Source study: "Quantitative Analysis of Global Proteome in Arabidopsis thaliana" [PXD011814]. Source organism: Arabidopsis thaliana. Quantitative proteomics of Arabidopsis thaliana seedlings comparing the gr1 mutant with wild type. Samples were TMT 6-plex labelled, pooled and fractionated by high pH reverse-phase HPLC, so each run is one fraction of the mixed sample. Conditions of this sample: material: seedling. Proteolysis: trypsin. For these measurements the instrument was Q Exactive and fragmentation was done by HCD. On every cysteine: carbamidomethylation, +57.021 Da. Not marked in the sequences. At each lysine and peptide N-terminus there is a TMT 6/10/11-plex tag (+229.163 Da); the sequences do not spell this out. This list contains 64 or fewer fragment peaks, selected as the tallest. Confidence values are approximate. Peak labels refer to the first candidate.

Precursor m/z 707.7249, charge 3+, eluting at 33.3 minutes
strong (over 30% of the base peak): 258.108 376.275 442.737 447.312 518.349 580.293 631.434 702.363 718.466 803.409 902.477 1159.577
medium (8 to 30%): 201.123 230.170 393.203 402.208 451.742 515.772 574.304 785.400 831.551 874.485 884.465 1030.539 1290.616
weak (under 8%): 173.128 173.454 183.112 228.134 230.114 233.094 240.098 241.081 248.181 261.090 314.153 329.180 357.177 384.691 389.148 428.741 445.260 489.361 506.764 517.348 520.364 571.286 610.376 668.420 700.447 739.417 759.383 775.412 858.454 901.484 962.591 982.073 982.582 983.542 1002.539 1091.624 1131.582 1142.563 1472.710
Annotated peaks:
376.275 y1
447.312 y2
518.349 y3
631.434 y4
718.466 y5
831.551 y6
962.591 y7
1091.624 y8
445.260 b2
574.304 b3
702.363 b4
803.409 b5
902.477 b6
1030.539 b7
1159.577 b8
1290.616 b9
785.400 b5-H2O
884.465 b6-H2O
775.412 a5
874.485 a6
1002.539 a7
1131.582 a8
173.128 int TV-CO
183.112 int TV-H2O
201.123 int TV
228.134 int VQ
230.114 int QT
233.094 int EM-CO
240.098 int EQ-H2O
258.108 int EQ
261.090 int EM
329.180 int QTV
357.177 int VQE
389.148 int QEM
230.170 whole tag
Plausible peptides: {"TNEQTVQEMLSLAAK": "99%"}
Calculated mass: 2120.1553 Da
Bond coverage: 13 of 14
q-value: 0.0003
Residues the ladder does not order: T1-N2